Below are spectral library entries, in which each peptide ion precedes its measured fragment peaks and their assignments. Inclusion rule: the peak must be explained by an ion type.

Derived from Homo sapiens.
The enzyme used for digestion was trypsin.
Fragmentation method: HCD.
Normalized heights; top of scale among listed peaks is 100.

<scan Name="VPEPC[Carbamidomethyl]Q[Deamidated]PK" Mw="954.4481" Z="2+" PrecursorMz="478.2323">
<mz>102.055 129.102 130.086 147.113 169.134 197.129 199.108 209.092 226.155 227.103 230.096 244.166 258.091 290.081 315.650 326.171 355.198 369.124 373.209 387.134 419.692 428.697 484.184 516.176 533.240 613.229 630.292 712.298 741.325 759.334 856.387</mz>
<intensity>2 16 2 4 8 8 31 1 4 37 1 23 4 3 7 3 5 3 2 26 3 40 2 1 5 7 100 2 10 16 19</intensity>
<ann>"imm(E)" "y1-H2O" "y1-NH3" "y1" "a2" "b2" "internal PE-CO" "internal PE-H2O" "y2-H2O" "internal PE" "internal PC[Carbamidomethyl]-CO" "y2" "internal PC[Carbamidomethyl]" "internal C[Carbamidomethyl]Q[Deamidated]" "y5++" "b3" "y3-H2O" "internal EPC[Carbamidomethyl]-H2O" "y3" "internal EPC[Carbamidomethyl]" "y7-H2O++" "y7++" "internal PEPC[Carbamidomethyl]" "internal EPC[Carbamidomethyl]Q[Deamidated]" "y4" "internal PEPC[Carbamidomethyl]Q[Deamidated]" "y5" "b6" "y6-H2O" "y6" "y7"</ann>
</scan>
Estimated confidence: 0.99

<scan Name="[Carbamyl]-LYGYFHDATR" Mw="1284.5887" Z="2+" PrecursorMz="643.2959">
<mz>187.071 193.097 221.091 276.167 300.148 320.160 347.203 373.682 377.181 384.156 455.213 462.230 475.214 483.724 540.246 565.255 599.288 634.786 746.356 909.419 949.420 966.440 1112.479 1129.504</mz>
<intensity>2 5 7 4 14 19 24 17 39 7 18 26 6 51 5 85 57 21 71 26 4 100 2 42</intensity>
<ann>"internal DA" "internal YG-CO" "internal YG" "y2" "y5++" "b2" "y3" "y6++" "b3" "internal YGY" "y7++" "y4" "y8-NH3++" "y8++" "b4" "y9++" "y5" "precursor-NH3++" "y6" "y7" "y8-NH3" "y8" "y9-NH3" "y9"</ann>
</scan>
Estimated confidence: 0.90

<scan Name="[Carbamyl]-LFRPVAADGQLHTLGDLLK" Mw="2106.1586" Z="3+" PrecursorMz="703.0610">
<mz>101.071 110.071 115.087 120.081 129.102 130.086 143.082 147.113 157.097 186.087 215.139 239.114 242.186 251.150 260.197 286.140 301.113 352.197 373.281 387.187 399.224 439.758 448.763 460.266 496.299 505.305 545.329 597.847 598.348 656.388 658.414 674.860 716.381 716.874 725.384 727.426 759.462 772.920 781.926 798.463 824.462 824.960 858.948 859.445 867.950 878.514 896.521 913.490 924.494 970.512 981.032 981.536 1009.605 1070.577 1098.568 1183.655 1211.653</mz>
<intensity>5 56 9 28 61 51 11 100 6 6 3 4 4 5 38 4 4 4 32 4 4 7 12 17 4 7 19 7 7 11 24 11 5 3 11 17 65 6 5 20 3 5 5 10 53 7 51 61 22 19 4 8 13 4 47 12 36</intensity>
<ann>"imm(Q)" "imm(H)" "internal AA-CO" "imm(F)" "a1" "y1-NH3" "internal AA" "y1" "b1" "internal GQ" "internal TL" "internal HT" "y2-H2O" "internal LH" "y2" "internal LGD" "internal DGQ" "internal LHT" "y3" "internal TLGD" "internal LGDL" "y8-H2O++" "y8++" "b3" "y9-H2O++" "y9++" "y5" "y11++" "y11++ 13C" "b5" "y6" "b12++" "b13-H2O++" "b13-NH3++" "b13++" "b6" "y7" "b14-H2O++" "b14++" "b7" "y16++" "y16++ 13C" "b16-H2O++" "b16-H2O++ 13C" "b16++" "y8-H2O" "y8" "b8" "b17++" "b9" "b18++" "b18++ 13C" "y9" "a10" "b10" "a11" "b11"</ann>
</scan>
Estimated confidence: 0.99